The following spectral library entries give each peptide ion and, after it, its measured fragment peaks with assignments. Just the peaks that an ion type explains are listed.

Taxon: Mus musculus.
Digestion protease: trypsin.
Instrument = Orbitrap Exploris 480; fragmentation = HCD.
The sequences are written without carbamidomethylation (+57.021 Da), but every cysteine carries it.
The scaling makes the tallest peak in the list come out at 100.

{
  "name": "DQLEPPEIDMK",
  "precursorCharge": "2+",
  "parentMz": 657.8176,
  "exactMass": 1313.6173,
  "mzs": [129.10, 130.09, 147.11, 216.10, 226.08, 227.07, 244.09, 278.15, 357.18, 415.21, 469.19, 486.22, 552.27, 732.36, 811.41, 829.41, 958.46, 1071.54],
  "intensities": [11, 5, 12, 5, 10, 12, 81, 6, 20, 6, 4, 4, 8, 9, 5, 100, 11, 12],
  "assignment": ["y1-H2O", "y1-NH3", "y1", "a2", "b2-H2O", "b2-NH3", "b2", "y2", "b3", "y7++", "b4-NH3", "b4", "PPEID internal", "y6", "y7-H2O", "y7", "y8", "y9"]
}
Match confidence: near certain, 99%

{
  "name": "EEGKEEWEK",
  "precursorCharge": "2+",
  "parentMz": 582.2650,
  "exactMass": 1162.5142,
  "mzs": [129.10, 130.09, 147.11, 159.09, 186.12, 231.10, 241.08, 258.15, 259.09, 276.16, 453.22, 462.23, 508.74, 517.74, 555.24, 591.28, 684.28, 702.31, 720.32, 848.42, 870.36, 905.44, 999.41, 1017.46],
  "intensities": [100, 17, 32, 5, 12, 12, 9, 7, 6, 6, 15, 9, 8, 5, 5, 8, 7, 5, 19, 3, 6, 24, 6, 10],
  "assignment": ["y1-H2O", "y1-NH3", "y1", "imm W", "GK internal", "a2", "b2-H2O", "y2-H2O", "b2", "y2", "y7++", "y3", "y8-H2O++", "y8++", "b5-H2O", "y4", "b6-H2O", "y5-H2O", "y5", "y6", "b7-H2O", "y7", "b8-H2O", "y8-NH3"]
}
Match confidence: near certain, 99%